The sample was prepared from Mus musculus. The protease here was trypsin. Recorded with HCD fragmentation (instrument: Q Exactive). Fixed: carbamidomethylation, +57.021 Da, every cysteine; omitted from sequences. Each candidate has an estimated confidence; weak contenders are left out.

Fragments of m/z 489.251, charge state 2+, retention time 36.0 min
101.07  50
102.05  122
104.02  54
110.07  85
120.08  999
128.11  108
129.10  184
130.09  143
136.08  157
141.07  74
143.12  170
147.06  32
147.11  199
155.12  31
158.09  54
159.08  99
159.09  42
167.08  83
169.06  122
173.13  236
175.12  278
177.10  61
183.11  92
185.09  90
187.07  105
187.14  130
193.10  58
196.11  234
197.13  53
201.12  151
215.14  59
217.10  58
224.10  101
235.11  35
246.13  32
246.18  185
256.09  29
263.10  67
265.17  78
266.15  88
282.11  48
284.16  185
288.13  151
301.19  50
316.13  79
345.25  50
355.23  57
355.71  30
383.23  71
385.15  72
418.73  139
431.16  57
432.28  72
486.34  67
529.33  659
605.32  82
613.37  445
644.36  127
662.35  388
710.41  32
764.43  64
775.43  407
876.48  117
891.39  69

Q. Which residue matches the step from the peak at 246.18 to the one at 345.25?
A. Observed difference: 99.07. Matching residue: valine (V). Residue mass: 99.07.

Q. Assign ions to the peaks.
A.
  147.11 y1 +K
  246.18 y2 +V
  345.25 y3 +V
  432.28 y4 +S
  529.33 y5 +P
  265.17 y5++
  644.36 y6 +D
  187.07 b2 +EG
  129.10 y1-H2O
  130.09 y1-NH3
  169.06 b2-H2O
  316.13 b3-H2O
  431.16 b4-H2O
  102.05 a1
  159.08 a2
  266.15 PSV-H2O internal
  284.16 PSV internal
  383.23 PSVV internal
  120.08 immonium F

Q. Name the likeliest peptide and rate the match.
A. EGFDPSVVK
Confidence in the match: 99%

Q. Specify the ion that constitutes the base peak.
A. The ion immonium F gives the peak at m/z 120.08; it corresponds to the immonium ion of phenylalanine.